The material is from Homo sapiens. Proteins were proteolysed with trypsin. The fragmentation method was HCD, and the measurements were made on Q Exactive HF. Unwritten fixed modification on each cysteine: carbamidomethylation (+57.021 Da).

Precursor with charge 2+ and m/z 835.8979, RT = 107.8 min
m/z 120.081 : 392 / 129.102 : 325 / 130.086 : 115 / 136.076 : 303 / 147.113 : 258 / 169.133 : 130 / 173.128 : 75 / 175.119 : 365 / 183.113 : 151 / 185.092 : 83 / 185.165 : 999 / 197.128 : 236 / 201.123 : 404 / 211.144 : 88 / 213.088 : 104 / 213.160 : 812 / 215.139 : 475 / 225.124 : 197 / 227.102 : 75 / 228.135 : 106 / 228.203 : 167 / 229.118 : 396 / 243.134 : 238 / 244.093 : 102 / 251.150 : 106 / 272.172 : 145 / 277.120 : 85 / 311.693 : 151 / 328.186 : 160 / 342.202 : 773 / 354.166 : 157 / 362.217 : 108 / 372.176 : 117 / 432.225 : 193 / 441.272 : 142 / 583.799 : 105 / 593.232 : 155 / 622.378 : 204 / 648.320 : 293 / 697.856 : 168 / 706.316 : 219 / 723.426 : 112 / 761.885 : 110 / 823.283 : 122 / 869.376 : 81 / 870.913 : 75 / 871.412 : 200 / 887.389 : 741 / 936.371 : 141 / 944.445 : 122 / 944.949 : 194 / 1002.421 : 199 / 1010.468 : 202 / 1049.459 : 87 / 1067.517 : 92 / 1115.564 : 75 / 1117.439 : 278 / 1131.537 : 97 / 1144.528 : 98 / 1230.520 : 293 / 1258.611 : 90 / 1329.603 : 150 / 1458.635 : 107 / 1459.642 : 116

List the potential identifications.
LVEVLDDPNEDHLY (confidence 0.99)

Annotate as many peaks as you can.
  136.076 immonium Y
  185.165 a2
  213.160 b2
  328.186 VEV internal
  342.202 b3
  432.225 y3
  441.272 b4
  593.232 PNEDH internal
  706.316 PNEDHL internal
  869.376 y7-H2O
  887.389 y7
  1002.421 y8
  1117.439 y9
  1230.520 y10
  1329.603 y11
  1458.635 y12
  1459.642 y12 13C

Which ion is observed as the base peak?
The annotation at m/z 185.165 is a2, which stands for the first 2 residues (LV), charge 1+, minus CO.

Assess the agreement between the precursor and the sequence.
The mass error is -1.4 ppm, as the calculated m/z is 835.8990.

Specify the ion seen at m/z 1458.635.
The signal at m/z 1458.635 is annotated y12: the last 12 residues (EVLDDPNEDHLY), charge 1+.

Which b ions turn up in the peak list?
b2, b3 and b4.